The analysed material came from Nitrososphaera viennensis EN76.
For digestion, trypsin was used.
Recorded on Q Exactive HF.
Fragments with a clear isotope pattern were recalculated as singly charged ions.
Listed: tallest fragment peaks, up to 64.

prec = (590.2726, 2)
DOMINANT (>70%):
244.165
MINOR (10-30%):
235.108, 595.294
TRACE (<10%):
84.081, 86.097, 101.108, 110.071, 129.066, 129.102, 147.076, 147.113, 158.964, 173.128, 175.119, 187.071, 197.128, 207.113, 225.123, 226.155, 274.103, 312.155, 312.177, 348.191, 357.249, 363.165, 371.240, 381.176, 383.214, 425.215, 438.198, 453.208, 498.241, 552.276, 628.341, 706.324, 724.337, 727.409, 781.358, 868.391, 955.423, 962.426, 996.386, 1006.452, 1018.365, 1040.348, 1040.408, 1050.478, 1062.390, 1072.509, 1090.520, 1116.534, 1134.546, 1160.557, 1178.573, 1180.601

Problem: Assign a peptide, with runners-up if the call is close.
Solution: (pyro)-QLSSGEPDAHR 0.99

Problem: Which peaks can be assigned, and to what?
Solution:
175.12  y1
312.18  y2
383.21  y3
498.24  y4
595.29  y5
724.34  y6
781.36  y7
868.39  y8
955.42  y9
225.12  b2
312.16  b3
706.32  y6-H2O
207.11  b2-H2O
381.18  b4-H2O
438.20  b5-H2O
197.13  a2
274.10  int(SGE)
86.10  Imm-L/I
110.07  Imm-H

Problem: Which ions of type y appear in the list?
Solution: y1, y2, y3, y4, y5, y6, y7, y8 and y9.

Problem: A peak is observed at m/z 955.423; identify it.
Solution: The peak at m/z 955.423 comes from y9, that is, the last 9 residues (SSGEPDAHR), charge 1+.

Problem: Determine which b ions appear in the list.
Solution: b2 and b3.

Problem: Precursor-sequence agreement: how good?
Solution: theoretical_mz=590.2731; error=-0.8 ppm.